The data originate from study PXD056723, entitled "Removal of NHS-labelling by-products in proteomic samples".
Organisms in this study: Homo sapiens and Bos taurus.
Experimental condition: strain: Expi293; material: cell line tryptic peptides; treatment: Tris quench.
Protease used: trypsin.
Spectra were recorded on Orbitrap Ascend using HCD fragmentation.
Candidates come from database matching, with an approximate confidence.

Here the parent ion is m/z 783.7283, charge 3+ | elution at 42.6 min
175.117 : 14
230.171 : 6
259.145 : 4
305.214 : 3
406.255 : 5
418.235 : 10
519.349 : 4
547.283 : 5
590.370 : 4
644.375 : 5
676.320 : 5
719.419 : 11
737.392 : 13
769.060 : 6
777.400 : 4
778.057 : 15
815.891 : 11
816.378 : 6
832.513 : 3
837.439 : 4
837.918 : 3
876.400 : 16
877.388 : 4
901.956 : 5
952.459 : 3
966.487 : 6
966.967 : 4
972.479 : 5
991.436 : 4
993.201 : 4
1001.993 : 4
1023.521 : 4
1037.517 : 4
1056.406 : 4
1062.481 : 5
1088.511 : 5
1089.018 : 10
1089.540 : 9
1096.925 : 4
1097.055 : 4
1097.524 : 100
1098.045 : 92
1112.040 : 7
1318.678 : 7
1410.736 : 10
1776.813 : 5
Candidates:
* (tmtpro)-TLAEINANRADAEEEAATR 99%
Modifications: a TMTpro tag on the N-terminus; Molecular formula: C90[13C]7H162N28[15N]2O37; Mass error: -11.1 ppm; Matched intensity: 35%; Cleavages seen: 13 of 18; Order not shown by the fragments: A3-E4, N6-R9, A12-E13
Fragment ions:
175.117 : 14 y1+
230.171 : 6 none
259.145 : 4 y2-NH3+
305.214 : 3 intact tag
406.255 : 5 b1+
418.235 : 10 y4+
519.349 : 4 b2+
547.283 : 5 y5+
590.370 : 4 none
644.375 : 5 b9++
676.320 : 5 y6+
719.419 : 11 b4+
737.392 : 13 b11++
769.060 : 6 none
777.400 : 4 none
778.057 : 15 precursor-NH3+++
815.891 : 11 y15++
816.378 : 6 none
832.513 : 3 b5+
837.439 : 4 b13++
837.918 : 3 none
876.400 : 16 y8+
877.388 : 4 none
901.956 : 5 b14++
952.459 : 3 none
966.487 : 6 b15++
966.967 : 4 none
972.479 : 5 y18++
991.436 : 4 y9+
993.201 : 4 none
1001.993 : 4 b16++
1023.521 : 4 none
1037.517 : 4 b17++
1056.406 : 4 none
1062.481 : 5 y10+
1088.511 : 5 none
1089.018 : 10 none
1089.540 : 9 none
1096.925 : 4 none
1097.055 : 4 none
1097.524 : 100 none
1098.045 : 92 none
1112.040 : 7 none
1318.678 : 7 none
1410.736 : 10 none
1776.813 : 5 none